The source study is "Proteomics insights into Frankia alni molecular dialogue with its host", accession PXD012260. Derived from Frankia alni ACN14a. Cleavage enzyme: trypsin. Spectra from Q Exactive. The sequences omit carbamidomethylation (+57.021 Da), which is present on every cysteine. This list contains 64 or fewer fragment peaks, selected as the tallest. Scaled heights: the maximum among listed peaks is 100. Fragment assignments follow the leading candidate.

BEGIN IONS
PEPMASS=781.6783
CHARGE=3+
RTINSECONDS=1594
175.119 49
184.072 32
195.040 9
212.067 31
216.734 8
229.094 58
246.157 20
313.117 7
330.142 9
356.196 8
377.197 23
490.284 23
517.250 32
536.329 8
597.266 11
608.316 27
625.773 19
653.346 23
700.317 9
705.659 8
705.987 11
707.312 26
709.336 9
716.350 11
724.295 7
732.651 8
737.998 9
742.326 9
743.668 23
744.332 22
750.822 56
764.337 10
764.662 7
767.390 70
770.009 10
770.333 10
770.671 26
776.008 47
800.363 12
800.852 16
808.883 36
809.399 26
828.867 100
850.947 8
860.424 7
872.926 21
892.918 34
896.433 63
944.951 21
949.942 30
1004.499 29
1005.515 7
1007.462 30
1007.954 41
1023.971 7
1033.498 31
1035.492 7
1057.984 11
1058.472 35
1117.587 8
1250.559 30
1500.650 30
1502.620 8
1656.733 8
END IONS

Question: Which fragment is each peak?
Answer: 175.119 y1; 212.067 b2-NH3; 229.094 b2; 246.157 y2; 313.117 b3-NH3; 330.142 b3; 377.197 y3; 490.284 y4; 517.250 y8^2; 597.266 y9^2; 625.773 y10^2; 653.346 y5; 707.312 y11^2; 724.295 b13^2; 743.668 y19^3; 744.332 b7; 750.822 y12^2; 767.390 y6; 776.008 prec-NH3^3; 800.363 y13^2; 828.867 y14^2; 892.918 y15^2; 896.433 y7; 949.942 y16^2; 1007.462 y17^2; 1033.498 y8; 1057.984 y18^2; 1250.559 y10; 1500.650 y12; 1656.733 y14

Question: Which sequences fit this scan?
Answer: NNTDNKGVSYGCHENYLMAR
Estimated probability: 0.99